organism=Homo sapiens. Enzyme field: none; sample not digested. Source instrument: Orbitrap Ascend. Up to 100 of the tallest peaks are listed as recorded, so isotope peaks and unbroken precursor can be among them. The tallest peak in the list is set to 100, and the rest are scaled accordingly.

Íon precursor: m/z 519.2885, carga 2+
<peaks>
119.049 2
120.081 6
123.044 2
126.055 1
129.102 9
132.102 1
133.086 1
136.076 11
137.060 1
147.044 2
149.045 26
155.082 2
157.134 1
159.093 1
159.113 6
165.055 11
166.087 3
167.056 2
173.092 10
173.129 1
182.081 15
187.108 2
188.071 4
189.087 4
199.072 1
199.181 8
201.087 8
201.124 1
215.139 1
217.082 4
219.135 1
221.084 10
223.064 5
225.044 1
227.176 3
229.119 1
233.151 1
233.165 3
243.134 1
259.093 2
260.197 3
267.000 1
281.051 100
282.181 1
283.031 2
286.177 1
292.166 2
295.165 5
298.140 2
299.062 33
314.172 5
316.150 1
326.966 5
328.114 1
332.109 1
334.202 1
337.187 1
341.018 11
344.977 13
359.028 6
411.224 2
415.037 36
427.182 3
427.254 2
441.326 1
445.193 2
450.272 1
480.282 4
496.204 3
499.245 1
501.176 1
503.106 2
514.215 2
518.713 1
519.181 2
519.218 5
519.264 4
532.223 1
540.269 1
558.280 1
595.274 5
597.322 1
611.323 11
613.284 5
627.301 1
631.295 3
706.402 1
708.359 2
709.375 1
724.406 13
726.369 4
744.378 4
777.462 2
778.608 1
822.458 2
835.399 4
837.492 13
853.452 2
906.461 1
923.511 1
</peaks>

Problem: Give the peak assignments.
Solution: 132.102 y1 +I, 260.197 y2 +K, 480.282 y4 +GY, 611.323 y5 +M, 724.406 y6 +I, 837.492 y7 +I, 201.087 b2 +AE, 314.172 b3 +I, 427.254 b4 +I, 173.092 a2, 286.177 a3, 136.076 imm(Y)

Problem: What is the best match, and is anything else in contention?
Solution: AEIIMGYKI (firm)

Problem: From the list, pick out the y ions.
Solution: y1, y2, y4, y5, y6 and y7.